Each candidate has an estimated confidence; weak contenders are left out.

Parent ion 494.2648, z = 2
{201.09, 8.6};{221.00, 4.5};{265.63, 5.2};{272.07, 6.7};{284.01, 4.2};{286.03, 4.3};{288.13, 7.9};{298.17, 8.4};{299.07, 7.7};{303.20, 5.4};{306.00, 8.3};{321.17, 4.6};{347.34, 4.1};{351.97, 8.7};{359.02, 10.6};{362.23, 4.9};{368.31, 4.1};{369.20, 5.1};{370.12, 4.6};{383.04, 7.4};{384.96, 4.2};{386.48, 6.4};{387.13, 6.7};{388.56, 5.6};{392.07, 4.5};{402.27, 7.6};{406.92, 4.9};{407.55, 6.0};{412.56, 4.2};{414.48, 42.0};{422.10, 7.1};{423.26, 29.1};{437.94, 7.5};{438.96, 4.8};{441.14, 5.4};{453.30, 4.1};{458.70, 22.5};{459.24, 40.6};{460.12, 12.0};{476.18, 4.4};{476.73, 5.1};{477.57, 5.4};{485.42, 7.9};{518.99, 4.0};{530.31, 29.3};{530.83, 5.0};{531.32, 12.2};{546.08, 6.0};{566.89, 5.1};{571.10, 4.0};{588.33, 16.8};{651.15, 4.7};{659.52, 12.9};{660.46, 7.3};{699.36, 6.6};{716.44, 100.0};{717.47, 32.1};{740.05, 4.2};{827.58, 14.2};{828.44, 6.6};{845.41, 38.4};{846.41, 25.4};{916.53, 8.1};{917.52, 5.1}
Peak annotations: 716.44 is y7, 459.24 is y4, 845.41 is y8, 717.47 is y7 isotope, 530.31 is y5, 423.26 is y8(2+), 846.41 is y8 isotope, 458.70 is y9(2+), 659.52 is y6, 460.12 is y4 isotope, 359.02 is y7(2+), 916.53 is y9, 402.27 is y3, 660.46 is y6 isotope, 272.07 is b3, 699.36 is y7-NH3, 303.20 is y2, 917.52 is y9 isotope
Putative IDs:
  AAEGEAGVRK (prob. 0.99)
PTMs: none
Formula: C40H70N14O15
Theoretical neutral mass: 986.5145 Da
Intensity explained: 55%
Bond coverage: 8 of 9
Specificity: one end was not made by the enzyme
Order not shown by the fragments: R9-K10

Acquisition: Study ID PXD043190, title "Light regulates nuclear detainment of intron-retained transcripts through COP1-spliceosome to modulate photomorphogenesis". Species: Arabidopsis thaliana. Sample conditions: genotype: DCS6 overexpression (YFP tag); treatment: immunoprecipitation bait DCS6 (YFP tag). Enzyme: trypsin. MS/MS on Orbitrap Fusion, fragmentation by HCD. Fragment m/z values are accurate only to about 0.5.